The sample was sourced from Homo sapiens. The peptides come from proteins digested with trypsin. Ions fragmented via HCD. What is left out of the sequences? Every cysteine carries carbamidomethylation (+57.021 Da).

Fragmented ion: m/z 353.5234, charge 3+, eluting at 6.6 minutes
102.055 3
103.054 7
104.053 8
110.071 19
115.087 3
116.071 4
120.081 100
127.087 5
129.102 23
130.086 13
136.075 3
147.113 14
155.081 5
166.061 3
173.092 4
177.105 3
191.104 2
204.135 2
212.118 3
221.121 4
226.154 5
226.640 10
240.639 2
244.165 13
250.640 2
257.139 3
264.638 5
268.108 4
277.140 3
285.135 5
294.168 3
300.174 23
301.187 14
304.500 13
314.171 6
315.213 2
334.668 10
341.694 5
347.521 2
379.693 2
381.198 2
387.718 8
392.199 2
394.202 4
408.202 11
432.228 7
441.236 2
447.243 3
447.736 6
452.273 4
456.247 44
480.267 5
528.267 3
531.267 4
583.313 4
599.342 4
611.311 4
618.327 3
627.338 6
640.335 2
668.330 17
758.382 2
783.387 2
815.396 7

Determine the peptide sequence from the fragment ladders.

The precursor has m/z 353.5234 and charge 3+, which gives a neutral mass of 1057.548 Da.

Series: y; read from: C-terminus; start: water plus a proton (19.018):
y1 147.113: +128.095 = K
y2 244.165: +97.052 = P
y3 301.187: +57.022 = G
y4 432.228: +131.041 = M
y(n) 618.327: +186.099 = tentatively W, or S + V, order unknown
Gap between the last y ion and the whole peptide (MH+): 440.23 = a stretch that the mass alone does not identify

b series, read from the N-terminus, beginning at a proton (1.007):
b2 285.135: +284.128 = tentatively F + H, order unknown
b3 441.236: +156.101 = R
b4 528.267: +87.031 = S
b5 627.338: +99.071 = V
b6 758.382: +131.044 = M
b7 815.396: +57.014 = G
From: last b ion; to: whole peptide (MH+ - H2O); difference: 225.15 = tentatively K + P, order unknown

Partial sequence: <gap 284.128>RSVMGPK.

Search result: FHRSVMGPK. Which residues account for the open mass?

284.128 = FH (calculated 284.127)
Whole peptide: calculated 1057.549 Da, measured 1057.548.

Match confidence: very high, 99%
What each peak is: 104.05 [immonium M] | 110.07 [immonium H] | 120.08 [immonium F] | 127.09 [internal GP-CO] | 129.10 [y1-H2O] | 130.09 [y1-NH3] | 147.11 [y1] | 155.08 [internal GP] | 212.12 [b3-H2O^2] | 221.12 [b3^2] | 226.15 [y2-H2O] | 244.17 [y2] | 257.14 [a2] | 264.64 [b4^2] | 285.14 [b2] | 294.17 [internal HR] | 301.19 [y3] | 304.50 [y8^3] | 314.17 [b5^2] | 347.52 [precursor-H2O^3] | 379.69 [b6^2] | 381.20 [internal HRS] | 387.72 [y7^2] | 408.20 [b7^2] | 432.23 [y4] | 441.24 [b3] | 447.24 [y8-H2O^2] | 447.74 [y8-NH3^2] | 456.25 [y8^2] | 480.27 [internal HRSV] | 528.27 [b4] | 599.34 [a5] | 618.33 [y6] | 627.34 [b5] | 758.38 [b6] | 815.40 [b7]